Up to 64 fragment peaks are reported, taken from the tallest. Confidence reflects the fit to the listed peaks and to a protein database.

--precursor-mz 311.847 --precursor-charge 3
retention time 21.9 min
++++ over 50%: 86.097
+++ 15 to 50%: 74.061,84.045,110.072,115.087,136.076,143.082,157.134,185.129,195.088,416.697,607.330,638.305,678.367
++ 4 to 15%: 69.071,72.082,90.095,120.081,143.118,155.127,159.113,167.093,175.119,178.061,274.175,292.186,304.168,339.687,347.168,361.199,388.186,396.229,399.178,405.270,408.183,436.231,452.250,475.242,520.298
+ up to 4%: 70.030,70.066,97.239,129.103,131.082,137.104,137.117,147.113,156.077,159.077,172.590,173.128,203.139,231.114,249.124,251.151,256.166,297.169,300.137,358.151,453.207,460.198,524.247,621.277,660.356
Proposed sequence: AAIASDIHK[+8.0142]
How sure: 99%
Competing matches: none
Mods: a heavy SILAC label on K9 | Elemental formula: C34[13C]6H68N10[15N]2O13 | Share of listed intensity explained: 55% | Bonds covered: 7 of 8
Fragment annotation:
y(1)	155.13
y(2)	292.19
y(3)	405.27
y(3) 2+	203.14
y(4)	520.30
y(5)	607.33
y(5) 2+	304.17
y(6)	678.37
y(6) 2+	339.69
y(7) 2+	396.23
b(2)	143.08
b(3)	256.17
y(1)-H2O	137.12
y(2)-H2O	274.18
y(6)-H2O	660.36
a(2)	115.09
internal AS-CO	131.08
internal AI-CO	157.13
internal AS	159.08
internal AI	185.13
internal IH	251.15
internal SDIH	453.21
imm. L/I	86.10
imm. H	110.07

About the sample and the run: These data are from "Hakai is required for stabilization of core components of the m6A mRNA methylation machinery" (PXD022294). The biological material was derived from Drosophila melanogaster. Digestion protease: trypsin. The peptide ions were fragmented by HCD; the mass spectrometer was Q Exactive Plus.